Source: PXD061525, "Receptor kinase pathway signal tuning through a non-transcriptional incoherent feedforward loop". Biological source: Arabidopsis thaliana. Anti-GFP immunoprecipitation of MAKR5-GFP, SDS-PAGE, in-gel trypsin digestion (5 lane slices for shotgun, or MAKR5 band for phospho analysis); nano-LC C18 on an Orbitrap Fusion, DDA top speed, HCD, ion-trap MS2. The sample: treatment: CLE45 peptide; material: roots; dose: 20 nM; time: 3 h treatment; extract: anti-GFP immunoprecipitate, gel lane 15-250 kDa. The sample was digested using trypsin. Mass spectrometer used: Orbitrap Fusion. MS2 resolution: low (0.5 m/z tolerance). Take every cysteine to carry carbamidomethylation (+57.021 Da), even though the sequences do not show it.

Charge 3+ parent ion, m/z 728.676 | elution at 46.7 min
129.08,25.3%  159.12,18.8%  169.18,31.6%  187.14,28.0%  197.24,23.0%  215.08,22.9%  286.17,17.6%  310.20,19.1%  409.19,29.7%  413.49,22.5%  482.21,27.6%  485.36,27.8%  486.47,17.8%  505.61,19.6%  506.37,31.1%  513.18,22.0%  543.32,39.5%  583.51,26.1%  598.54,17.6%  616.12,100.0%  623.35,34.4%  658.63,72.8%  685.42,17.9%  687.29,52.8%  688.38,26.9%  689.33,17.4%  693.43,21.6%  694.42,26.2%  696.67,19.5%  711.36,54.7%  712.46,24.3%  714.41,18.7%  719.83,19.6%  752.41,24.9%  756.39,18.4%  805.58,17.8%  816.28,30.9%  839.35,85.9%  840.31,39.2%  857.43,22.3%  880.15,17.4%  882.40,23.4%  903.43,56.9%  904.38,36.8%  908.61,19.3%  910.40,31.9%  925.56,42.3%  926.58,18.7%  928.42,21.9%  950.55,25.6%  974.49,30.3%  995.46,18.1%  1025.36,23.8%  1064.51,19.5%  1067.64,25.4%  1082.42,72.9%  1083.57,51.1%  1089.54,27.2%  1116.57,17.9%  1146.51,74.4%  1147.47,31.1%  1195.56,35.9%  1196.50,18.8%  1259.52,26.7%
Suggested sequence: TLQSEGLPVLGDASESDYM[+15.9949]R (0.99)
Modifications: oxidation on M19 | Elemental formula: C91H146N24O36S | Intensity explained: 29% | Backbone bonds with an ion: 9 of 19 | Precursor neutral mass: 2183.006 Da | Order taken from the database: T1-L2, Q3-V9, S16-D17, Y18-R20
Labelled peaks: 187.14 [a2+], 197.24 [b2-H2O+], 215.08 [b2+], 485.36 [y3+], 687.29 [y5+], 688.38 [y5+ iso1], 816.28 [y6+], 903.43 [y7+], 904.38 [y7+ iso1], 908.61 [b9-NH3+], 925.56 [b9+], 926.58 [b9+ iso1], 974.49 [y8+], 1089.54 [y9+], 1146.51 [y10+], 1147.47 [y10+ iso1], 1259.52 [y11+]